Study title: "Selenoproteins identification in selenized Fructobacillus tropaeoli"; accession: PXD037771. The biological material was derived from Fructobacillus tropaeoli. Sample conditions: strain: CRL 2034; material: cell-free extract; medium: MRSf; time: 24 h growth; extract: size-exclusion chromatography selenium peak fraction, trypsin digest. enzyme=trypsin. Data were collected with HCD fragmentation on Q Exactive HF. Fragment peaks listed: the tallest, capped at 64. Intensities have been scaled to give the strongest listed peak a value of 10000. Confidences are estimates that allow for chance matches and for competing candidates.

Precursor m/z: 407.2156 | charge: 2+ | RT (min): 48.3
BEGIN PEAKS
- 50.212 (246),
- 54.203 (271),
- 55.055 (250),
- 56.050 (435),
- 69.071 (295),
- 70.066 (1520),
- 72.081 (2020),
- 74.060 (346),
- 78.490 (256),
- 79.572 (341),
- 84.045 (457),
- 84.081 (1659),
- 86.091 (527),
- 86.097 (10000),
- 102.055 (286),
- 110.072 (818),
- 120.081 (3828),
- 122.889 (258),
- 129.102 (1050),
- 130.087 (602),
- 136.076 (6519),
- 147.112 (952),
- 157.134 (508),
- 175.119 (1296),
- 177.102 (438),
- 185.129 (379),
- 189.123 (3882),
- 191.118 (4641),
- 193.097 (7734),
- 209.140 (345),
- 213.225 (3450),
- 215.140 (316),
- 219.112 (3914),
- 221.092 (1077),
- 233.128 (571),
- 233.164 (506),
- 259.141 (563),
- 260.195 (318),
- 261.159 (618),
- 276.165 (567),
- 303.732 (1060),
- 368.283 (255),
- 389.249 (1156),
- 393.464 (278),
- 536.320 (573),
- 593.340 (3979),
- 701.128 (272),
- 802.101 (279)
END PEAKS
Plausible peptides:
1. GYGFITR | 0.99
Modified residues: none
Molecular formula: C38H56N10O10
Calculated monoisotopic mass: 812.4181 Da
Intensity explained: 54%
Protein's organism: Fructobacillus tropaeoli
Neutral mass: 812.417 Da
Assigned peaks: imm T 74.06; imm L/I 86.10; imm F 120.08; imm Y 136.08; y1+ 175.12; a2+ 193.10; IT internal 215.14; b2+ 221.09; FI-CO internal 233.16; y2-NH3+ 259.14; FI internal 261.16; y2+ 276.17; y3+ 389.25; y4+ 536.32; y5+ 593.34